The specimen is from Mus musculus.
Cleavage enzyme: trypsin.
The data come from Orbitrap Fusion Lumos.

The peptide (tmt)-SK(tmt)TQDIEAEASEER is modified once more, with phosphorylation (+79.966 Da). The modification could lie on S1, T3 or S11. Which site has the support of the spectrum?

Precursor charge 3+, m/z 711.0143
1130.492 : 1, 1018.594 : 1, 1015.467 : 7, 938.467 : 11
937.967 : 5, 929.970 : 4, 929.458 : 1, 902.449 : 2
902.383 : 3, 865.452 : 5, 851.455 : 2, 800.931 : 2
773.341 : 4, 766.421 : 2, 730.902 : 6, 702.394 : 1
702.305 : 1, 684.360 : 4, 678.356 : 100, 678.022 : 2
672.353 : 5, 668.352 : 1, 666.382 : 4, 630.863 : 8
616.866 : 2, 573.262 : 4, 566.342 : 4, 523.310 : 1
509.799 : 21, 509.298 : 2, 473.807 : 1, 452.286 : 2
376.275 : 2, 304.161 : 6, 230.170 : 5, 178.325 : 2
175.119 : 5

The observation of b5++ at 509.799, b7++ at 630.863 and b9++ at 730.902 is consistent with S11 and inconsistent with T3. Ion(s) b5++ at 509.799, b7++ at 630.863 and b9++ at 730.902: match for S11, no match for S1. S11 is the site: (tmt)-SK(tmt)TQDIEAEAS(ph)EER.

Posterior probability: 99%
Matched peaks: 678.356 prec-H3PO4+++, 509.799 b5++, 630.863 b7++, 1015.467 y9-H3PO4+, 730.902 b9++, 304.161 y2+, 865.452 b12-H3PO4++, 175.119 y1+, 230.170 cleaved tag, 666.382 b8++, 573.262 y5-H3PO4+, 929.970 b13-H3PO4++, 566.342 b6++, 773.341 y7-H3PO4+, 902.383 y8-H3PO4+, 452.286 b4++, 766.421 b10++, 800.931 b11-H3PO4++, 702.394 internal K(tmt)TQD, 1130.492 y10-H3PO4+, 702.305 y6-H3PO4+, 1018.594 b5+